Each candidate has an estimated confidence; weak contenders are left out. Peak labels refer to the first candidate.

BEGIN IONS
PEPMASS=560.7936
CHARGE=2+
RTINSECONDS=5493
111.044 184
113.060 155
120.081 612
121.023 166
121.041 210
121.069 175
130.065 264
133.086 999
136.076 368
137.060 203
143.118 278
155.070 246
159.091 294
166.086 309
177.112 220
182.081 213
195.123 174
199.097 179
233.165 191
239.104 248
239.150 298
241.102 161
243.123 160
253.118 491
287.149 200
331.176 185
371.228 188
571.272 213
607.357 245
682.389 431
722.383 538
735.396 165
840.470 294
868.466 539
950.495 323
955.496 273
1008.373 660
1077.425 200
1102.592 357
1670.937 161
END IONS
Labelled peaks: 120.081 (imm F) | 159.091 (imm W) | 166.086 (y(1)) | 239.150 (b(2)-NH3) | 253.118 (y(2)) | 682.389 (b(6)) | 840.470 (a(7)) | 868.466 (b(7)) | 955.496 (b(8))
Assignment: VRPEVTWSF
Assignment confidence: 0.90
Chemical formula: C53H77N13O14
Precursor mass error: +1.2 ppm
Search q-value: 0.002
Protein: Prostaglandin F2 receptor negative regulator (PTGFRN, Q9P2B2)
Location: 309-317
Protein's organism: Homo sapiens
Observed mass: 1119.573 Da
Order not shown by the fragments: V1-T6

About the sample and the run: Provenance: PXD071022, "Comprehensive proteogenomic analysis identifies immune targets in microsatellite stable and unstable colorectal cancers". Sampled organism(s): Homo sapiens. Conditions of this sample: material: primary tumor tissue (large intestine); clinical group: mucinous adenocarcinoma; extract: HLA class I peptides (W6/32 immunoprecipitation). Which protease was used? None; the peptides were measured undigested. MS used: Orbitrap Ascend.